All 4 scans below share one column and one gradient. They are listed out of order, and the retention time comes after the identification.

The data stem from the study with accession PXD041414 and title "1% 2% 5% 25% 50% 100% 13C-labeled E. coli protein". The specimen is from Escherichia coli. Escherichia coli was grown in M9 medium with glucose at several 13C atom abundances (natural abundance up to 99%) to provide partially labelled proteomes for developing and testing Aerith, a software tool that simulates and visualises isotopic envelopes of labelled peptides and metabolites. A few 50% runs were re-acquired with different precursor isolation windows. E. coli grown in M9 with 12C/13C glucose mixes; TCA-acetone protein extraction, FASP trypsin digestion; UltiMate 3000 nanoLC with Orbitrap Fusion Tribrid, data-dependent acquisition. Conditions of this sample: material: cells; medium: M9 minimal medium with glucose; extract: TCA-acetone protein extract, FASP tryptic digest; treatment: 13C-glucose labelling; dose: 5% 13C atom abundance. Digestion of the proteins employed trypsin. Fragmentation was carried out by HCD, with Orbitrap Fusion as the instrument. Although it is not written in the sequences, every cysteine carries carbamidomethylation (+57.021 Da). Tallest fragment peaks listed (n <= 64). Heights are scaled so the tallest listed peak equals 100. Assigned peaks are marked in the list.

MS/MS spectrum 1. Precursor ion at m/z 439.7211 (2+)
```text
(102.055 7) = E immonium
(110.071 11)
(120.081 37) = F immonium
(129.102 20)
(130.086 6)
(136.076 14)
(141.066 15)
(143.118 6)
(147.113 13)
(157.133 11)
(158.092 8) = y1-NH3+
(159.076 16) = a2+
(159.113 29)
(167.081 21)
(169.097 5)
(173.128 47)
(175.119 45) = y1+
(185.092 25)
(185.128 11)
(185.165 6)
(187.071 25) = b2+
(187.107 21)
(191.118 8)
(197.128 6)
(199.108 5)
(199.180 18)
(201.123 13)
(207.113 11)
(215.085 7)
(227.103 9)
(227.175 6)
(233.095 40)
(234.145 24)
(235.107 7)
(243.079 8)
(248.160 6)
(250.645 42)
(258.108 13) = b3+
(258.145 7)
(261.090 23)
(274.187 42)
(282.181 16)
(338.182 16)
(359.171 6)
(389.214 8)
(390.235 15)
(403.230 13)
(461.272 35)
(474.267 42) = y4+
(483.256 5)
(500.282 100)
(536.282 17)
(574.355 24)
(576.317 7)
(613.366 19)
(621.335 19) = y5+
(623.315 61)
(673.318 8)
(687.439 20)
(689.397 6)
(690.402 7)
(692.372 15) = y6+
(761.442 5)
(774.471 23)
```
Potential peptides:
#1 ADAFGLER, confident
Recorded at 26.5 min

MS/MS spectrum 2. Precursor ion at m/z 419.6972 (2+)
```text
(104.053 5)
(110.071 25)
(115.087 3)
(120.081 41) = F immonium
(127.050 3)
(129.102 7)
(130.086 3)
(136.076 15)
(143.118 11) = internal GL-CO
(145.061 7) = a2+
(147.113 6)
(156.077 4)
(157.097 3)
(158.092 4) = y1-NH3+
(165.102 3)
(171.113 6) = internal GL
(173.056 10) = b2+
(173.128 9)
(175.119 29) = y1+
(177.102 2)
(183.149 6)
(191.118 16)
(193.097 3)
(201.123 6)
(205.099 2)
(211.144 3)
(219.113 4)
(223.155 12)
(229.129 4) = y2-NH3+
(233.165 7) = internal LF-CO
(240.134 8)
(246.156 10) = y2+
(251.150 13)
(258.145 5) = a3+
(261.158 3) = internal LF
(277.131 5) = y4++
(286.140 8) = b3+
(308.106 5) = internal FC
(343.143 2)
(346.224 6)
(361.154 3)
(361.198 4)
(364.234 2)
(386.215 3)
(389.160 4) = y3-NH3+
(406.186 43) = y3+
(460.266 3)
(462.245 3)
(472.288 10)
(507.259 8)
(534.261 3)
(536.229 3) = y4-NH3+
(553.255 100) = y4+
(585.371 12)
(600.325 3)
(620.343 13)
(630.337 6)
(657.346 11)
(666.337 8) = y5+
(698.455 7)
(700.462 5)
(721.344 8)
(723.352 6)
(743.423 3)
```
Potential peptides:
#1 DGLFCAR, confident
Recorded at 25.8 min

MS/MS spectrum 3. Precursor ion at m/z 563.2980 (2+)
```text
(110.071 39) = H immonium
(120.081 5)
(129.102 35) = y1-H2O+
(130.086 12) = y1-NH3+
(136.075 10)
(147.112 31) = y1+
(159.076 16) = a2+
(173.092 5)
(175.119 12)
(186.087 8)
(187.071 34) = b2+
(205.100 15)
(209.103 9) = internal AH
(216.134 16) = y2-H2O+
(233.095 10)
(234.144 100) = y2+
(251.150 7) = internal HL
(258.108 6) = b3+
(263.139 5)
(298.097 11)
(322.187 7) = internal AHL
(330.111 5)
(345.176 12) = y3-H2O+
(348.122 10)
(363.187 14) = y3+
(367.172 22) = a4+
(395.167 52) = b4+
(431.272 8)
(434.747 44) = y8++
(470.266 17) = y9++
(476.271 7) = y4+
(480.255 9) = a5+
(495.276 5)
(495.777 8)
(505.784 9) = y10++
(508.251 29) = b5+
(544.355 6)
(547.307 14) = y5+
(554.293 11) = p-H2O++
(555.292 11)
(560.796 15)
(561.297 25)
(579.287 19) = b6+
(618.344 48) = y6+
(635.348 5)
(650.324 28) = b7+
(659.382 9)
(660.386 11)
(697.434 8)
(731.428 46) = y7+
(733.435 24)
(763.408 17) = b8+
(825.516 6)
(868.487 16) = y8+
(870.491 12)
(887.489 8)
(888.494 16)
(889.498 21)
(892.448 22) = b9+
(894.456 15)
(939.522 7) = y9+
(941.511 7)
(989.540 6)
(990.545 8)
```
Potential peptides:
#1 DAAHLAALESK, confident
Recorded at 19.5 min

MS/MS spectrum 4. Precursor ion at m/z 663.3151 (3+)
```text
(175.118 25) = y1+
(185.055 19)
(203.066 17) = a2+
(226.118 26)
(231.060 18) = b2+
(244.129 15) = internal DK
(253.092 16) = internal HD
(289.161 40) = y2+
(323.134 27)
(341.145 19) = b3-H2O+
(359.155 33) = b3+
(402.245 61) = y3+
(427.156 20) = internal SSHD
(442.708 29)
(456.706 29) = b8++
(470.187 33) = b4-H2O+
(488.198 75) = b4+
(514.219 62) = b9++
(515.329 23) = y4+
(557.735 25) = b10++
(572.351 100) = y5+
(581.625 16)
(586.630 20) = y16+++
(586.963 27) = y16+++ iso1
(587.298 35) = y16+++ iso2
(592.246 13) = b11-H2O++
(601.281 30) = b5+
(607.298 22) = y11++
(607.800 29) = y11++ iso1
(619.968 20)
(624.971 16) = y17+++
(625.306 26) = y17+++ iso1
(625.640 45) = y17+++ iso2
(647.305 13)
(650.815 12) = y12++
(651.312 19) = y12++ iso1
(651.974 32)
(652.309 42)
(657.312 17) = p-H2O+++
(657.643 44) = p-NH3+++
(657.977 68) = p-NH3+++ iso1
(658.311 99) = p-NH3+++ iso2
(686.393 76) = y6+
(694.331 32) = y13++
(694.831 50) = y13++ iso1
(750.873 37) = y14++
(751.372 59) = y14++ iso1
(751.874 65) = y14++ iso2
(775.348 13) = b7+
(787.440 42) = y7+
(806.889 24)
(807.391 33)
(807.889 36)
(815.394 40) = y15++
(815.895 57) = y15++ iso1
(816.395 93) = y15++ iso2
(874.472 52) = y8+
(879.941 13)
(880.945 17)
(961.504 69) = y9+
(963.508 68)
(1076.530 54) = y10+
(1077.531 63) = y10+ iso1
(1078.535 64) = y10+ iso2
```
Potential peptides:
#1 DDKEISSHDSSTNGLINR, confident
Recorded at 18.7 min